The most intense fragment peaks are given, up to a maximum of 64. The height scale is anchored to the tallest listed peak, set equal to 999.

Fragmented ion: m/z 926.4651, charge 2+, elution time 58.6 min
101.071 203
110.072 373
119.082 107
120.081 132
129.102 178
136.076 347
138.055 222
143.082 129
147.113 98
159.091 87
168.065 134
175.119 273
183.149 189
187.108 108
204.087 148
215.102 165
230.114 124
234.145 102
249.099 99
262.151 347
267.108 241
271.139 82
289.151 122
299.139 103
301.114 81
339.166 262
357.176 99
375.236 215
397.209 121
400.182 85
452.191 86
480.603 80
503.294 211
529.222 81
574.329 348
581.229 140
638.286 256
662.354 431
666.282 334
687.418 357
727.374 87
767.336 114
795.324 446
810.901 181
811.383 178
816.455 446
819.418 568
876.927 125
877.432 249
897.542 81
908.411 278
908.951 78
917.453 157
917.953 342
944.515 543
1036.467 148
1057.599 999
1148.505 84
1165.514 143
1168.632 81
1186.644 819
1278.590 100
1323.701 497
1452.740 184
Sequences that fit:
#1 VDGQEHELQELAQISR	very high
PTMs: none | Formula: C77H126N24O29 | Calculated monoisotopic mass: 1850.9123 Da | Cleavages seen: 14 of 15 | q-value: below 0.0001 | Protein's organism: Drosophila melanogaster
Fragment ions:
101.071 203 immonium Q
110.072 373 immonium H
119.082 107 ?
120.081 132 ?
129.102 178 ?
136.076 347 ?
138.055 222 ?
143.082 129 ?
147.113 98 ?
159.091 87 ?
168.065 134 ?
175.119 273 y1
183.149 189 ?
187.108 108 a2
204.087 148 ?
215.102 165 b2
230.114 124 ?
234.145 102 ?
249.099 99 int EH-H2O
262.151 347 y2
267.108 241 int EH
271.139 82 ?
289.151 122 ?
299.139 103 ?
301.114 81 int DGQ
339.166 262 ?
357.176 99 ?
375.236 215 y3
397.209 121 ?
400.182 85 b4
452.191 86 int GQEH
480.603 80 ?
503.294 211 y4
529.222 81 b5
574.329 348 y5
581.229 140 ?
638.286 256 a6
662.354 431 y11^2
666.282 334 b6
687.418 357 y6
727.374 87 ?
767.336 114 a7
795.324 446 b7
810.901 181 y14-NH3^2
811.383 178 ?
816.455 446 y7
819.418 568 y14^2
876.927 125 y15^2
877.432 249 y15^2 isotope
897.542 81 ?
908.411 278 b8
908.951 78 ?
917.453 157 prec-H2O^2
917.953 342 prec-NH3^2
944.515 543 y8
1036.467 148 b9
1057.599 999 y9
1148.505 84 ?
1165.514 143 b10
1168.632 81 y10-H2O
1186.644 819 y10
1278.590 100 b11
1323.701 497 y11
1452.740 184 y12

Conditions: Organism(s): Drosophila melanogaster. Proteins were subjected to digestion with trypsin. These are HCD spectra acquired on Q Exactive.